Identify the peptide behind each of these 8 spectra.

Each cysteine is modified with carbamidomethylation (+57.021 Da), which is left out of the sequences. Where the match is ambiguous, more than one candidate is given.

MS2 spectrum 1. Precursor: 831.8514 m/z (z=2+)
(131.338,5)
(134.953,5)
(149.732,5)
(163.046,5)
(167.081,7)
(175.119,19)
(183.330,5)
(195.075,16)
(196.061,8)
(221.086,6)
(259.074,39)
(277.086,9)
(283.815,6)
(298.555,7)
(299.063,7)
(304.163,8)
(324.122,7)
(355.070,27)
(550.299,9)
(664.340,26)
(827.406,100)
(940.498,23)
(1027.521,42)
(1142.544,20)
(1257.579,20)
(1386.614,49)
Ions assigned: 175.119 y1 | 304.163 y2 | 550.299 y4 | 664.340 y5 | 827.406 y6 | 940.498 y7 | 1027.521 y8 | 1142.544 y9 | 1257.579 y10 | 1386.614 y11 | 277.086 b2 | 259.074 b2-H2O
Top hit: EM[Oxidation]EDDSIYNFVER - high, 99%
Error: +0.2 ppm

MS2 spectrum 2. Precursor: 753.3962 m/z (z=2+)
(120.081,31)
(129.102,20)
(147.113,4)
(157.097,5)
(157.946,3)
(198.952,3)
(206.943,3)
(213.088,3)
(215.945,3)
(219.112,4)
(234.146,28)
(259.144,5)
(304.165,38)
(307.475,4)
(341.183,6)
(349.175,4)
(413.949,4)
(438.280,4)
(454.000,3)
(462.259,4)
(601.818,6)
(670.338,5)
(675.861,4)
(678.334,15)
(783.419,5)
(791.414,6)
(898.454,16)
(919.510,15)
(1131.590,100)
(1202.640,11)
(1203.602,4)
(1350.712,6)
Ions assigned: 147.113 y1 | 234.146 y2 | 349.175 y3 | 462.259 y4 | 678.334 y6 | 791.414 y7 | 919.510 y8 | 1131.590 y10 | 1202.640 y11 | 601.818 y11++ | 157.097 b2 | 304.165 b3 | 129.102 a2 | 213.088 int. PD | 219.112 int. FA | 341.183 int. PDK | 670.338 int. PDKLSE | 120.081 Imm-F
Top hit: GVFAPDKLSEIDSK - high, 99%
Error: +0.3 ppm; Protein's organism: Trichoplusia ni

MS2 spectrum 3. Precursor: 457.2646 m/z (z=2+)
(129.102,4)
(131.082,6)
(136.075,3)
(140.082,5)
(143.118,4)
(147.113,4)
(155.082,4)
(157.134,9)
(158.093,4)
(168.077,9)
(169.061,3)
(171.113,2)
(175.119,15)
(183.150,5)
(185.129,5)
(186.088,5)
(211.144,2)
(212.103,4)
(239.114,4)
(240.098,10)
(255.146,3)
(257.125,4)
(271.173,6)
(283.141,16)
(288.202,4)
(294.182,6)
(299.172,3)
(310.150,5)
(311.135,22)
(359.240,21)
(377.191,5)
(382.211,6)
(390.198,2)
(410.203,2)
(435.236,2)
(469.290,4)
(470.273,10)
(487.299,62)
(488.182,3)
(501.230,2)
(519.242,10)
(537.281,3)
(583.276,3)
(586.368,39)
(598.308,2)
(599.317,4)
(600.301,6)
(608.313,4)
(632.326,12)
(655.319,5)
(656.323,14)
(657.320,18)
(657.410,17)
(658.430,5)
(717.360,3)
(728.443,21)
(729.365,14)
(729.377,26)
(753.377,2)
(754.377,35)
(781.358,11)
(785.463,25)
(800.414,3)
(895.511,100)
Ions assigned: 175.119 y1 | 288.202 y2 | 359.240 y3 | 487.299 y4 | 586.368 y5 | 657.410 y6 | 728.443 y7 | 785.463 y8 | 186.088 b2 | 257.125 b3 | 271.173 y2-NH3 | 469.290 y4-H2O | 470.273 y4-NH3 | 168.077 b2-H2O | 169.061 b2-NH3 | 239.114 b3-H2O | 240.098 b3-NH3 | 310.150 b4-H2O | 311.135 b4-NH3 | 410.203 b5-NH3 | 537.281 b6-H2O | 608.313 b7-H2O | 158.093 a2 | 143.118 int. AV-CO | 157.134 int. AL-CO | 171.113 int. AV | 185.129 int. AL | 299.172 int. AVQ
Top hit: QGAAVQALR - high, 99%
Error: +0.6 ppm

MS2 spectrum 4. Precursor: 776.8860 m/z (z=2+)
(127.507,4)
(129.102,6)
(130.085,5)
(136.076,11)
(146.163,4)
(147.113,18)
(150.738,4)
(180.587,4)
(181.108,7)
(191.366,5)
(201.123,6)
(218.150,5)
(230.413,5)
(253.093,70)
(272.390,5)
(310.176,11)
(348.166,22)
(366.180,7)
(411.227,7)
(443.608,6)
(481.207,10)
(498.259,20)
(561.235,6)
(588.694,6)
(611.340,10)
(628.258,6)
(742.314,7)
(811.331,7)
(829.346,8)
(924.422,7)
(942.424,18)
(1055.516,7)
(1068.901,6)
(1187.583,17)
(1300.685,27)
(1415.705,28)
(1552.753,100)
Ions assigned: 147.113 y1 | 310.176 y2 | 411.227 y3 | 498.259 y4 | 611.340 y5 | 1187.583 y10 | 1300.685 y11 | 1415.705 y12 | 253.093 b2 | 366.180 b3 | 481.207 b4 | 742.314 b6 | 829.346 b7 | 942.424 b8 | 1055.516 b9 | 129.102 y1-H2O | 130.085 y1-NH3 | 348.166 b3-H2O | 811.331 b7-H2O | 924.422 b8-H2O | 201.123 int. SI | 136.076 Imm-Y
Top hit: HDIDFNSILSTYK - high, 99%
Error: +0.3 ppm; Protein's organism: Trichoplusia ni

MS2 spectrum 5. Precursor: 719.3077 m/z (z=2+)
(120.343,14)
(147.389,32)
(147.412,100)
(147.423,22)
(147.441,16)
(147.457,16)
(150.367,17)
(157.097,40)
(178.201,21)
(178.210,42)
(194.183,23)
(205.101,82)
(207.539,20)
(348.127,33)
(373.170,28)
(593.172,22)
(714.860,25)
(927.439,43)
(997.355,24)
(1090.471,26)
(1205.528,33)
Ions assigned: 927.439 y8 | 1090.471 y9 | 1205.528 y10 | 348.127 b3 | 205.101 a2
Top hit: TMDYPRPNNNDT - fairly high, 90%
Error: +1.3 ppm; Protein's organism: Trichoplusia ni

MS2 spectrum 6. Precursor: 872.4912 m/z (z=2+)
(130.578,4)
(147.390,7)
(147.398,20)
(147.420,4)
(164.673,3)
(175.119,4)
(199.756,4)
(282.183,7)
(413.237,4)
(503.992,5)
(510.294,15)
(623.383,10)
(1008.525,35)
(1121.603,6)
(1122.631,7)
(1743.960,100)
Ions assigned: 175.119 y1 | 1008.525 y9 | 1121.603 y10 | 282.183 b3 | 510.294 b5 | 623.383 b6
Top hit: PLAIDLLHPSPASEKR - fairly high, 90%
Error: -0.0 ppm; Protein's organism: Spodoptera frugiperda

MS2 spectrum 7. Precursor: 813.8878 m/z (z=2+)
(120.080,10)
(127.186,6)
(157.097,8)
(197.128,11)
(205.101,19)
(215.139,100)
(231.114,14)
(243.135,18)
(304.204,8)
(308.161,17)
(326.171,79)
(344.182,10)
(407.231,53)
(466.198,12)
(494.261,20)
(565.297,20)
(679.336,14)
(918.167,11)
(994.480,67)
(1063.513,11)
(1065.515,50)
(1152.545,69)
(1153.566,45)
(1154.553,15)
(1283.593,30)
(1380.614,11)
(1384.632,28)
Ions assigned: 407.231 y3 | 494.261 y4 | 565.297 y5 | 679.336 y6 | 994.480 y9 | 1065.515 y10 | 1152.545 y11 | 1283.593 y12 | 1384.632 y13 | 243.135 b2 | 344.182 b3 | 326.171 b3-H2O | 215.139 a2
Top hit: EITMSADSLNASPYK - high, 99%
Error: +0.2 ppm; Protein's organism: Trichoplusia ni

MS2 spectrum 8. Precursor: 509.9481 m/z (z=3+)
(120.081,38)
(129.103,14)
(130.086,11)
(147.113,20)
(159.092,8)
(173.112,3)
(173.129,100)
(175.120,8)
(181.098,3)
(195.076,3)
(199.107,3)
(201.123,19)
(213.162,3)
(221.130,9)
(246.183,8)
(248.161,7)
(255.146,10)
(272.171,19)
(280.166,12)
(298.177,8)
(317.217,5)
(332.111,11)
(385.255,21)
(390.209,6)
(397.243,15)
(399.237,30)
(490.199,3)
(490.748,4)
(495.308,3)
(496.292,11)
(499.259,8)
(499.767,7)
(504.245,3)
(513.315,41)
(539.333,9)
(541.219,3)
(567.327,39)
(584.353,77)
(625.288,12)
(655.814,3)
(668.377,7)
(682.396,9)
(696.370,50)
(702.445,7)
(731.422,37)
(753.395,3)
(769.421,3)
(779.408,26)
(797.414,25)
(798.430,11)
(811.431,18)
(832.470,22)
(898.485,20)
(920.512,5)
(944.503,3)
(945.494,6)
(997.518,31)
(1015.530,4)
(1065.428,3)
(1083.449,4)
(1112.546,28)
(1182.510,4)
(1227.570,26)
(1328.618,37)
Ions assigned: 175.120 y1 | 272.171 y2 | 385.255 y3 | 513.315 y4 | 584.353 y5 | 731.422 y6 | 832.470 y7 | 399.237 b3 | 496.292 b4 | 567.327 b5 | 696.370 b6 | 797.414 b7 | 1015.530 b9 | 255.146 y2-NH3 | 495.308 y4-H2O | 779.408 b7-H2O | 390.209 b7-H2O++ | 997.518 b9-H2O | 499.259 b9-H2O++ | 539.333 a5 | 668.377 a6 | 769.421 a7 | 120.081 Imm-F
Top hit: RLEPAETFAQLPR - high, 99%
Error: +1.3 ppm; Protein's organism: Trichoplusia ni

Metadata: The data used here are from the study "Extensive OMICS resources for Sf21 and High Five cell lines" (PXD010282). Species in the dataset: Spodoptera frugiperda and Trichoplusia ni. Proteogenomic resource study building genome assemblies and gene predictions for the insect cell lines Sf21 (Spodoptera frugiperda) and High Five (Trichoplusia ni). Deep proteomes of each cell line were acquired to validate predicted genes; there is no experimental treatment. Proteins were cut into peptides with trypsin. Fragment m/z values are singly charged equivalents where a charge could be assigned, and as recorded otherwise.